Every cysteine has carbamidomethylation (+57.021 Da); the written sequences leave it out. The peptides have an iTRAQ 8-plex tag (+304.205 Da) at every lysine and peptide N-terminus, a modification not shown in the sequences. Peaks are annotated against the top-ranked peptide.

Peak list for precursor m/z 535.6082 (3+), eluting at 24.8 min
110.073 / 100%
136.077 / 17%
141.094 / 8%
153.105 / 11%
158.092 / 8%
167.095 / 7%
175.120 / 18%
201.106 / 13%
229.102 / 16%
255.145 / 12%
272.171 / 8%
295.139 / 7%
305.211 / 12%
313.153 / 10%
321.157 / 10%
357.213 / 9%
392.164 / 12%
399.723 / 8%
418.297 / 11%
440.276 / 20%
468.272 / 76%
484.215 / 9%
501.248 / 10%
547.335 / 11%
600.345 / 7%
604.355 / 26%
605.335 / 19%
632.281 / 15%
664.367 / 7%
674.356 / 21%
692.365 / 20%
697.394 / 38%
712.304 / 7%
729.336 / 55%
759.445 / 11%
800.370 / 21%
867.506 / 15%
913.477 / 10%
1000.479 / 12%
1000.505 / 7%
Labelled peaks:
imm H 110.073
imm Y 136.077
y1-NH3 158.092
y1 175.120
PM-CO internal 201.106
PM internal 229.102
intact tag 305.211
y2-NH3 321.157
PMY internal 392.164
a1 440.276
b1 468.272
y3-NH3 484.215
y3 501.248
b2 605.335
y4 632.281
a3 664.367
b3-H2O 674.356
b3 692.365
y5-NH3 712.304
y5 729.336
y6 800.370
y7 913.477
y8 1000.479
Call: YHSLAPMYYR (almost certain)
PTMs: only the fixed ones | Mass error: -6.0 ppm | Matched intensity: 71%

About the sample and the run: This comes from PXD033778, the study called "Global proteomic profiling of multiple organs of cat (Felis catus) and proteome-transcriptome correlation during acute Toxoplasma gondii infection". Sample origin: Felis catus. Conditions of this sample: time: 7 days post-infection. Digested with trypsin. Mass spectrometer: TripleTOF 5600.